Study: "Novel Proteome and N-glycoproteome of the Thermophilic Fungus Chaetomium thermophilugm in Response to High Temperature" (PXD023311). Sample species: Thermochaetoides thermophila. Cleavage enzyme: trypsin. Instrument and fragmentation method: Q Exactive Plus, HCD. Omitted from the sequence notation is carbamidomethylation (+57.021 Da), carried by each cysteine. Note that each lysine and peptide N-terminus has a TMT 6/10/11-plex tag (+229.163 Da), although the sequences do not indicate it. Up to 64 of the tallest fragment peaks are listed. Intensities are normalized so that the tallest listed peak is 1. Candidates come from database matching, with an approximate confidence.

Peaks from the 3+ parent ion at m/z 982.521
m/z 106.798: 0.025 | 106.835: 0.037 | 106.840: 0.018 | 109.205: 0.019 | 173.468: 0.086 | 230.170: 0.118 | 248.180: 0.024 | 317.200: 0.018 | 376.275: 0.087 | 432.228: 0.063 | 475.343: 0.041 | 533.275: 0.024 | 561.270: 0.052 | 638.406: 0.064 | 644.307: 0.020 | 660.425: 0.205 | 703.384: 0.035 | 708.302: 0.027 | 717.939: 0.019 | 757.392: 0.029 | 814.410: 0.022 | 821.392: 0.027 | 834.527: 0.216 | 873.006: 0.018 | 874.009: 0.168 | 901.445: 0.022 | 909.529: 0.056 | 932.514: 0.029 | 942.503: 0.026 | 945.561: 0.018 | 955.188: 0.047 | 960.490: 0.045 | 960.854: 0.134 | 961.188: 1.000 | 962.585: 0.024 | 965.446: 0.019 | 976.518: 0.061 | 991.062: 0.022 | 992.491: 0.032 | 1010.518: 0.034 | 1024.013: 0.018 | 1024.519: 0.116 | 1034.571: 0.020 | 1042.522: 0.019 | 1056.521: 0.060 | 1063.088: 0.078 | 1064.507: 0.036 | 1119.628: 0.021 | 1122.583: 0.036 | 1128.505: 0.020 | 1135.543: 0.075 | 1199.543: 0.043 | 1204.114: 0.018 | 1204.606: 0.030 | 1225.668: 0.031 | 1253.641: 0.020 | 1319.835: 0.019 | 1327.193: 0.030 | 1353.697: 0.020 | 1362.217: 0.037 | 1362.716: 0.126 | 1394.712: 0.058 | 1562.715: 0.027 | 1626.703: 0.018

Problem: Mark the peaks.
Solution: intact tag at 230.170; b1 at 317.200; y1 at 376.275; b2 at 432.228; y2 at 475.343; a3 at 533.275; b3 at 561.270; y3 at 638.406; b4-CH4SO at 644.307; y7^2+ at 660.425; b4 at 708.302; y8^2+ at 717.939; b5-CH4SO at 757.392; b6-CH4SO at 814.410; b5 at 821.392; y5 at 834.527; y11^2+ at 874.009; b7-CH4SO at 901.445; y12^2+ at 909.529; y6-NH3 at 945.561; precursor-CH4SO^3+ at 961.188; y6 at 962.585; b7 at 965.446; precursor-H2O^3+ at 976.518; y13^2+ at 991.062; b14^2+ at 992.491; y14^2+ at 1034.571; b15^2+ at 1056.521; y15^2+ at 1063.088; b8-CH4SO at 1064.507; y16^2+ at 1119.628; b8 at 1128.505; b9-CH4SO at 1135.543; b9 at 1199.543; y7 at 1319.835; b13-CH4SO at 1562.715; b13 at 1626.703

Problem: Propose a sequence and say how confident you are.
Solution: SDEM(ox)IGSYAPNTDKQPVYVK, 99%

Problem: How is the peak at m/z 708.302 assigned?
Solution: What appears at m/z 708.302 is b4, namely the first 4 residues (SDEM), charge 1+.

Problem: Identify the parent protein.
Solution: Rho GDP-dissociation inhibitor-like protein (CTHT_0036910, G0S7N0, Chaetomium thermophilum), residues 162 to 181.

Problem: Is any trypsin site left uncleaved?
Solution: 1 altogether: after K14.